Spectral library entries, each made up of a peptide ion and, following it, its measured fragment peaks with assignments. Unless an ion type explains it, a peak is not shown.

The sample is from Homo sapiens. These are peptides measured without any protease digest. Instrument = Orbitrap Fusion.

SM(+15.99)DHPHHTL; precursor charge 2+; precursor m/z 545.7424
110.072=109 imm H,233.152=20 y(2),350.104=11 b(3),352.201=28 y(3)-18,370.211=14 y(3),
423.167=14 b(4)-64,429.672=19 b(7)^2+,471.189=17 b(8)-18^2+,480.198=22 b(8)^2+,487.167=28 b(4),
513.748=28 precursor-64^2+,586.315=20 y(5)-18,604.327=28 y(5),657.279=18 b(6)-64,721.280=44 b(6),
858.336=18 b(7),1090.487=1000 precursor
ID confidence: confident